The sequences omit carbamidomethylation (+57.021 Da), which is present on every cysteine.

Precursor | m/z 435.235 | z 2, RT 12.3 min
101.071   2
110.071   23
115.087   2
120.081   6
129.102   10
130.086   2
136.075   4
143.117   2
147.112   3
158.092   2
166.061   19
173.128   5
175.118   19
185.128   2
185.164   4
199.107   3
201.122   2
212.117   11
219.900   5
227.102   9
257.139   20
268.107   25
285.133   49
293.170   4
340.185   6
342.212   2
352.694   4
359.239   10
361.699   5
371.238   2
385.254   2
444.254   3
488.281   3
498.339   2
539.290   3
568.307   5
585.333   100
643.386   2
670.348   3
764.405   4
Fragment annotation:
175.118,y1 +R
359.239,y3 +IA
488.281,y4 +E
585.333,y5 +P
293.170,y5++
361.699,y6++ +H
285.133,b2 +FH
158.092,y1-NH3
342.212,y3-NH3
568.307,y5-NH3
352.694,y6-H2O++
257.139,a2
185.128,int(IA)
199.107,int(PE-CO)
227.102,int(PE)
340.185,int(PEI)
110.071,immonium H
120.081,immonium F
Assignment: FHPEIAR
Confidence: near certain
Also possible: -
Modified residues: none; Elemental formula: C40H60N12O10; Calculated mass: 868.4555 Da; Intensity explained: 70%; Bond coverage: 5 of 6

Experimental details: Cleaved with trypsin.